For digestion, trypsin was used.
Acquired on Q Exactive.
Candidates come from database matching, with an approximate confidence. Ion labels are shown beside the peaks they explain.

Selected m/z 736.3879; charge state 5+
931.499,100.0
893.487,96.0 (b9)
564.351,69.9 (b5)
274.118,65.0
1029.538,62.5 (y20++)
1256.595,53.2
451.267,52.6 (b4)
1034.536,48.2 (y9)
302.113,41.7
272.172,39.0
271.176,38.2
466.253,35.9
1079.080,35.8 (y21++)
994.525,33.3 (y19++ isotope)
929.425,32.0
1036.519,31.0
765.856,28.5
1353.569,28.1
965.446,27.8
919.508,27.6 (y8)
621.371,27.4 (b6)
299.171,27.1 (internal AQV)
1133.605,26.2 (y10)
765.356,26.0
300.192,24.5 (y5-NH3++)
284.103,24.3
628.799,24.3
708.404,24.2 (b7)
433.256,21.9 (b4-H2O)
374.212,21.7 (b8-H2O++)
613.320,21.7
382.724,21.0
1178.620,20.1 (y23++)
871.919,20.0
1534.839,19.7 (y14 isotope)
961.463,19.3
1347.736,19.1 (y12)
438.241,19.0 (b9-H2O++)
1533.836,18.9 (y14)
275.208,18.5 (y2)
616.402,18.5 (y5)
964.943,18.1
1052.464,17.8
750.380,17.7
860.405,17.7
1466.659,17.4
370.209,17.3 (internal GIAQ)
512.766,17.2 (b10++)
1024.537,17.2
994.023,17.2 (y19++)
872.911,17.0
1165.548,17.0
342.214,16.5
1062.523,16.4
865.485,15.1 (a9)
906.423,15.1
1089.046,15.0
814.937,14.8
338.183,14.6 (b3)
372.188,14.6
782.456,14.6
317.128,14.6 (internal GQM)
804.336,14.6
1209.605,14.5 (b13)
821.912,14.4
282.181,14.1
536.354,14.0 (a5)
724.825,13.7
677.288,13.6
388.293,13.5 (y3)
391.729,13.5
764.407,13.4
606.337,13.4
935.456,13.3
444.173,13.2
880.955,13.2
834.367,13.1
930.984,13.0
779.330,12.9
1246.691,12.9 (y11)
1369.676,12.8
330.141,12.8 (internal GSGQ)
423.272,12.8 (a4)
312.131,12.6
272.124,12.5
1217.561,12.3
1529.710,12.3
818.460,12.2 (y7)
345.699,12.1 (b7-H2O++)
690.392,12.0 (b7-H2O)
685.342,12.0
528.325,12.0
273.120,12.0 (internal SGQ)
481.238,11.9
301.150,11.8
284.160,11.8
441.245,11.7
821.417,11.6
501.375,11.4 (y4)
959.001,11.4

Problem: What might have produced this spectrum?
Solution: HVTIIGSGQMGAGIAQVAASTGHSVTLVDTSDDILKK
Certainty: 0.99
Other contenders: none close